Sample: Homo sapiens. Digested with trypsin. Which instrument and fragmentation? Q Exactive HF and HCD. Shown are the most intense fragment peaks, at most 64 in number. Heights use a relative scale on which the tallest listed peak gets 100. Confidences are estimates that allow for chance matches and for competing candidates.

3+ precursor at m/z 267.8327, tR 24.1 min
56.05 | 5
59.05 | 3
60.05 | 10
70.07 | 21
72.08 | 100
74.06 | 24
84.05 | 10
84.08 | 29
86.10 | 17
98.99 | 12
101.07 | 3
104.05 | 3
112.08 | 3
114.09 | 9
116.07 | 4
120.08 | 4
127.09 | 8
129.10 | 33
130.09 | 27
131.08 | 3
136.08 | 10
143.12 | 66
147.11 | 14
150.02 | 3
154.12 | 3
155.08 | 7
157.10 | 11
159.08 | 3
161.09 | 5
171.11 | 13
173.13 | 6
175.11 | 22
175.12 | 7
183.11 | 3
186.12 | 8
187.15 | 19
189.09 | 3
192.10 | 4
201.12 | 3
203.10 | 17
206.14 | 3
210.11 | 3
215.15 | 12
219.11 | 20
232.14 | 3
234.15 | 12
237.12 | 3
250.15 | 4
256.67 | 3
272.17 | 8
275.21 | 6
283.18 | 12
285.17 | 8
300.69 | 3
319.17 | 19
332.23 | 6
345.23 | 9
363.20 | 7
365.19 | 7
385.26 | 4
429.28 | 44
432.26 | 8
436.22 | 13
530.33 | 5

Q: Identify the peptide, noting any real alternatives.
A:
- AVTTPGKK [confident]

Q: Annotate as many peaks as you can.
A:
ion	m/z
imm. P	70.07
imm. V	72.08
y1^2	74.06
imm. K-NH3	84.08
internal-PG-CO	127.09
y1-H2O	129.10
y1-NH3	130.09
a2	143.12
y1	147.11
internal-PG	155.08
b2	171.11
internal-VT-CO	173.13
internal-TT-CO	175.11
internal-VT-H2O	183.11
internal-GK	186.12
internal-VT	201.12
internal-TT	203.10
y4^2	215.15
y5-H2O^2	256.67
y2	275.21
internal-PGK	283.18
y3	332.23
y4	429.28
y5	530.33

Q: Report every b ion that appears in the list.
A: b2.

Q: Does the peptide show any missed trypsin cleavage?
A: missed=1; after K7.

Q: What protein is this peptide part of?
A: Nucleolin (NCL, P19338), residues 103 to 110.